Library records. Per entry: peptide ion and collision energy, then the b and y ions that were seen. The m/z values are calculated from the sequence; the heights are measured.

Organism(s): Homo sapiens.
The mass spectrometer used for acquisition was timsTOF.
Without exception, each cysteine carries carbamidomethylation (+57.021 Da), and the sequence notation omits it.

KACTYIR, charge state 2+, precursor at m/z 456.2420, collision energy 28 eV
288.203	20	y2
451.266	27	y3
461.218	22	b4
552.314	34	y4
624.281	9	b5
712.345	74	y5
737.365	22	b6
783.382	100	y6

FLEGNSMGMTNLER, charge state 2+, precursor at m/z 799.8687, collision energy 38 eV
261.160	83	b2
304.162	22	y2
390.202	77	b3
417.246	24	y3
447.224	16	b4
531.289	24	y4
561.267	15	b5
632.336	75	y5
648.299	14	b6
763.377	32	y6
779.339	48	b7
820.398	100	y7
836.361	25	b8
951.439	37	y8
967.401	26	b9
1038.471	16	y9
1152.514	23	y10
1182.492	13	b11
1209.535	28	y11
1338.578	12	y12

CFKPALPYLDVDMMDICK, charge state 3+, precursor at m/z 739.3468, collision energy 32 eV
307.143	24	y2
308.106	41	b2
407.718	100	b7(2+)
420.228	26	y3
436.201	50	b3
489.249	56	b8(2+)
506.219	29	y8(2+)
533.254	15	b4
535.254	22	y4
545.791	51	b9(2+)
603.305	99	b10(2+)
604.291	41	b5
620.275	39	y10(2+)
652.839	53	b11(2+)
666.295	78	y5
710.352	61	b12(2+)
717.375	88	b6
750.333	45	y12(2+)
797.335	54	y6
842.393	66	y14(2+)
912.362	25	y7
977.491	90	b8
1011.431	22	y8
1090.575	40	b9
1126.458	56	y9
1205.602	21	b10
1239.542	34	y10
1304.671	17	b11
1402.605	33	y11

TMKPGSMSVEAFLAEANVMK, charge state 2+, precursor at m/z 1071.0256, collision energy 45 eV
562.302	37	y5
691.344	63	y6
762.381	50	y7
875.466	68	y8
919.438	33	b9
1048.480	69	b10
1093.571	35	y10
1379.670	100	b13

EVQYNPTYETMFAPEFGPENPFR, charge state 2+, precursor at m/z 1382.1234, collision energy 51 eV
357.177	100	b3
419.240	77	y3
520.240	46	b4
533.283	54	y4
634.283	75	b5
731.336	55	b6
759.378	30	y6
816.400	38	y7
832.384	31	b7
963.468	29	y8
995.447	48	b8
1092.511	50	y9
1124.490	46	b9
1189.564	70	y10
1225.537	58	b10
1260.601	25	y11
1356.578	27	b11
1407.669	54	y12
1538.710	40	y13
1574.683	57	b13
1639.757	41	y14

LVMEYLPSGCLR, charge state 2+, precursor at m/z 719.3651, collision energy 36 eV
344.200	19	b3
448.234	15	y3
473.243	20	b4
505.255	20	y4
592.287	13	y5
636.306	31	b5
689.340	100	y6
749.390	28	b6
802.424	25	y7
846.443	11	b7
965.487	14	y8
1094.530	9	y9
1225.570	22	y10
1324.639	17	y11

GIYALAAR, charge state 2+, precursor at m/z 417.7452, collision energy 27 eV
317.193	69	y3
430.277	42	y4
501.314	69	y5
589.334	38	b6
664.378	100	y6

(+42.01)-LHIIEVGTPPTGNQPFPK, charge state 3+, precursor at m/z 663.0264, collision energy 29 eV
293.161	29	b2
402.734	22	b7(2+)
406.245	11	b3
453.258	24	b8(2+)
488.287	11	y4
493.259	20	y9(2+)
541.785	100	y10(2+)
550.311	20	b10(2+)
592.309	35	y11(2+)
648.372	19	b5
747.440	13	b6
787.410	15	y7
804.461	17	b7
888.457	6	y8
905.509	10	b8
985.510	13	y9
1082.563	8	y10

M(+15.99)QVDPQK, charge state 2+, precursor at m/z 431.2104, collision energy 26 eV
275.171	17	y2
276.101	35	b2
372.224	100	y3
375.170	23	b3
487.251	39	y4
490.197	38	b4
586.320	59	y5
587.249	13	b5
714.378	46	y6
715.308	24	b6

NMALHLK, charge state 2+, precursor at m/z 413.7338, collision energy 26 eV
246.091	12	b2
260.197	27	y2
317.128	12	b3
397.256	28	y3
510.340	34	y4
567.271	36	b5
581.377	100	y5
680.355	16	b6
712.417	34	y6

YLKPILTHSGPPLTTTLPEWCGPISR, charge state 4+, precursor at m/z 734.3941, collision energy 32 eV
262.151	23	y2
308.197	15	b5(2+)
405.250	32	b3
438.213	44	y7(2+)
472.288	31	y4
527.308	47	b9(2+)
529.309	64	y5
551.261	100	y9(2+)
555.819	49	b10(2+)
604.345	56	b11(2+)
607.803	42	y10(2+)
615.386	52	b5
652.872	19	b12(2+)
689.340	22	y6
709.414	58	b13(2+)
728.471	19	b6
759.938	25	b14(2+)
810.461	60	b15(2+)
860.985	56	b16(2+)
875.419	40	y7
917.527	60	b17(2+)
966.577	22	b8
1004.462	30	y8
1030.575	38	b19(2+)
1101.515	70	y9
1123.615	40	b20(2+)
1214.599	28	y10
1315.646	27	y11
1417.820	23	b13

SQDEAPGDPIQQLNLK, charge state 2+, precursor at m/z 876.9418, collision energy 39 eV
260.197	8	y2
331.125	34	b3
374.240	25	y3
460.167	25	b4
487.324	15	y4
531.205	100	b5
615.382	23	y5
628.257	26	b6
685.279	12	b7
743.441	22	y6
800.306	46	b8
856.525	9	y7
897.358	10	b9
953.578	36	y8
1010.443	13	b10
1068.605	6	y9
1125.626	10	y10
1138.501	7	b11
1222.679	78	y11
1266.560	8	b12
1293.716	19	y12
1379.644	12	b13
1422.759	6	y13
1493.687	8	b14
1537.786	9	y14

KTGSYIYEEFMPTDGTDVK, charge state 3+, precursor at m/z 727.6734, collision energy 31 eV
416.706	88	y8(2+)
482.226	70	y9(2+)
519.277	32	y5
536.253	30	b9(2+)
609.787	65	b10(2+)
634.304	27	y6
650.351	27	b6
735.352	18	y7
813.414	56	b7
832.405	100	y8
963.445	67	y9
1071.499	50	b9
1110.514	26	y10
1218.568	26	b10
1239.556	30	y11
1349.608	45	b11